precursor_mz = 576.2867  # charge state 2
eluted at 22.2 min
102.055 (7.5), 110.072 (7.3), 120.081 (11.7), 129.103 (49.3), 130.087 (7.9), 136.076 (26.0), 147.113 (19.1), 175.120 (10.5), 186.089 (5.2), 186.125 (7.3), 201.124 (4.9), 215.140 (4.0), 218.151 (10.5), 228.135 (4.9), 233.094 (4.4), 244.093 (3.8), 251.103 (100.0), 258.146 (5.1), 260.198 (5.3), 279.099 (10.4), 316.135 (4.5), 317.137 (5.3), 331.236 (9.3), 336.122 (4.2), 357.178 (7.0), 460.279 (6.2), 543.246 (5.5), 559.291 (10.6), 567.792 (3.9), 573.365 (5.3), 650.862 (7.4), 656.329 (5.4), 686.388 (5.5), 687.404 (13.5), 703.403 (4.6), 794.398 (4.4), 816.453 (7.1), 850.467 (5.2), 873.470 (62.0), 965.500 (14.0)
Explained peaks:
102.06  immonium E
129.10  y1-H2O
130.09  y1-NH3
136.08  immonium Y
147.11  y1
201.12  y2-NH3
218.15  y2
228.14  internal-NL
244.09  internal-EN
251.10  a2
279.10  b2
331.24  y3
336.12  b3
357.18  internal-ENL
460.28  y4
573.37  y5
687.40  y6
816.45  y7
873.47  y8
Peptide candidates:
1. DYGENLEIAK | 0.99
Modifications: none
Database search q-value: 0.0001
Taxon: Methanococcus maripaludis
Precursor neutral mass: 1150.559 Da
Stretches of unproven order: D1-Y2

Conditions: Organisms in this study: Nitratidesulfovibrio vulgaris str. Hildenborough and Methanococcus maripaludis S2. Experimental condition: treatment: monoculture; material: whole cells; medium: CCMA medium, anaerobic, 37 °C; time: stationary phase. Proteins were digested with trypsin. How were the spectra acquired? On Orbitrap Exploris 480, using HCD.